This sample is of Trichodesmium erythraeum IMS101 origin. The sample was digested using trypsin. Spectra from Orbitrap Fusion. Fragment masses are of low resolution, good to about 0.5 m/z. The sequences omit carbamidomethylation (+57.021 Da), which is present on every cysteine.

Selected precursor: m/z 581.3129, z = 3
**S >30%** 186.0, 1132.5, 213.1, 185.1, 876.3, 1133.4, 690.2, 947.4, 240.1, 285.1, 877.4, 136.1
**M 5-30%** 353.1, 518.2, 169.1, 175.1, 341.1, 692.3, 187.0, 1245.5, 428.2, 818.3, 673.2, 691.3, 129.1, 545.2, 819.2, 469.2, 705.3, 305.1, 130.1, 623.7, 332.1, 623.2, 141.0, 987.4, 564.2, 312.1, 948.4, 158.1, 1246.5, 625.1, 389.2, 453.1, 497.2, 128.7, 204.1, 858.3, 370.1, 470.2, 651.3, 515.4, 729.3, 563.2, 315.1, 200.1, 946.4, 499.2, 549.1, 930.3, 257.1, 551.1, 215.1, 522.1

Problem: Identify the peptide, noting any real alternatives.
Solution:
  ANVIVIGAQWGDEGKGK (very strong, 99%)

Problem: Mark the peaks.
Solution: 158.1 a2, 186.0 b2, 204.1 y2, 257.1 a3, 285.1 b3, 315.1 y3-NH3, 332.1 y3, 370.1 a4 or b8++, 389.2 y4, 497.2 b5, 518.2 y5, 623.7 y12++, 673.2 y13++ or y7-NH3, 690.2 y7, 691.3 y7 isotope, 729.3 y14++, 858.3 y8-H2O, 876.3 y8, 877.4 y8 isotope, 987.4 y9-NH3, 1132.5 y11, 1133.4 y11 isotope, 1245.5 y12, 1246.5 y12 isotope